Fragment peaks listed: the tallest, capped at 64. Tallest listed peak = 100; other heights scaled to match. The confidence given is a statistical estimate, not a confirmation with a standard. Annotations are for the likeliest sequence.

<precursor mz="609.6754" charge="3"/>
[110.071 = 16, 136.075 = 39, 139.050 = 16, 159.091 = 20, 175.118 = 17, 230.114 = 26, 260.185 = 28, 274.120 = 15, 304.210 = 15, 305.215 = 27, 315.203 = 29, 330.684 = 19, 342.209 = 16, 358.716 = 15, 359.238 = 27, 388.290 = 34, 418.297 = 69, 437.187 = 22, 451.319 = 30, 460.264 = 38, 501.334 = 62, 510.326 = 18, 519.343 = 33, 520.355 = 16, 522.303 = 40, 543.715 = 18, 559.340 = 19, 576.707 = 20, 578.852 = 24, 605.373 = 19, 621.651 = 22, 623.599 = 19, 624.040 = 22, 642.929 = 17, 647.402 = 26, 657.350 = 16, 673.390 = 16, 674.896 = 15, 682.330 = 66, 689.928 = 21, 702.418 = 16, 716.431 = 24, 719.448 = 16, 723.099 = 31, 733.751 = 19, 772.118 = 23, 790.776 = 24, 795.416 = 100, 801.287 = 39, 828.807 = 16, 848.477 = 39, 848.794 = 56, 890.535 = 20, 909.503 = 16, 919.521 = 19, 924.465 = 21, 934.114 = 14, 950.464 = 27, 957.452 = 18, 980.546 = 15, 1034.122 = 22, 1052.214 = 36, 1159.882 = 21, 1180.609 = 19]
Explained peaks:
- 136.075: Y immonium
- 175.118: y1
- 305.215: whole tag
- 342.209: y3-NH3
- 359.238: y3
- 418.297: b1
- 437.187: int LC[+57.0215]Y
- 501.334: b2-H2O
- 519.343: b2
- 522.303: y4
- 647.402: b3
- 682.330: y5
- 716.431: b4-H2O
- 795.416: y6
- 848.477: b5
- 919.521: b6
- 1180.609: y10
Suggested sequence: [+304.2071]-ITQSNAILC[+57.0215]YIAR
Match probability: 0.99
PTMs: a TMTpro tag on the N-terminus and carbamidomethylation on C9
Monoisotopic mass: 1826.0045 Da
Error: -0.1 ppm
Explained intensity: 39%
Bonds covered: 10 of 12
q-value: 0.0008
Order not fixed by the main ion series: S4-N5, I11-A12

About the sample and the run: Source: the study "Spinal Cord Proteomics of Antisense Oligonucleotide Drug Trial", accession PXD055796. This sample is of Homo sapiens origin. The sample: run type: fraction series; material: spinal cord tissue; extract: high-pH reversed-phase peptide fraction; fraction: 24. Protease for the digest: trypsin. Spectra were recorded on Orbitrap Astral using HCD fragmentation.